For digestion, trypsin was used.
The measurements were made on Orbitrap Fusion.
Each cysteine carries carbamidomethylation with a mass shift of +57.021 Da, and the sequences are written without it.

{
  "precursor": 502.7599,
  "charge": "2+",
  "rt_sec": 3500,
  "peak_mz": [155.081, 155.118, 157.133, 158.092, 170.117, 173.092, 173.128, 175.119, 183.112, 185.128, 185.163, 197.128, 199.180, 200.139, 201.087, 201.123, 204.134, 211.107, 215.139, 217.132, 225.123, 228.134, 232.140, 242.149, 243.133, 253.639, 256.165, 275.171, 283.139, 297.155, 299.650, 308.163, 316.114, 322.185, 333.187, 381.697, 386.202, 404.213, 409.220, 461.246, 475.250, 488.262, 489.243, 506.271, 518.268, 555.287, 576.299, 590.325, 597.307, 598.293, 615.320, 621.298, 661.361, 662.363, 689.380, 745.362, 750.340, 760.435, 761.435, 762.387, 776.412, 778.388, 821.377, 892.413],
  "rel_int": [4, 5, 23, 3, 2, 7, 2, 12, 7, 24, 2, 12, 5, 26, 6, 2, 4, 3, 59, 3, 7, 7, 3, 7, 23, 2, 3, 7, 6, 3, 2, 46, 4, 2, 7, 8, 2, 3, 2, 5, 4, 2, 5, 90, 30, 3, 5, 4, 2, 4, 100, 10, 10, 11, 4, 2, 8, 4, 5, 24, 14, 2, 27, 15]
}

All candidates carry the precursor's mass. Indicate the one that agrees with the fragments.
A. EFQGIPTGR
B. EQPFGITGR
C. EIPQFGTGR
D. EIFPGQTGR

Answer: D
Matching the b and y ions to the spectrum gives 3 for A, 3 for B, 7 for C and 10 for D.

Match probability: 99%
Annotated peaks: {"175.119": "y1+", "232.140": "y2+", "333.187": "y3+", "461.246": "y4+", "518.268": "y5+", "615.320": "y6+", "308.163": "y6++", "762.387": "y7+", "381.697": "y7++", "243.133": "b2+", "158.092": "y1-NH3+", "597.307": "y6-H2O+", "598.293": "y6-NH3+", "299.650": "y6-NH3++", "745.362": "y7-NH3+", "225.123": "b2-H2O+", "215.139": "a2+", "155.081": "int PG", "283.139": "int PGQ"}
Probably mixed in: LAAEDPSFR/2 at m/z 503.25, with b2+ 185.128, b3+ 256.165, y2+ 322.185, y3+ 409.220, y4+ 506.271, y5+ 621.298, y6+ 750.340, y7+ 821.377, y8+ 892.413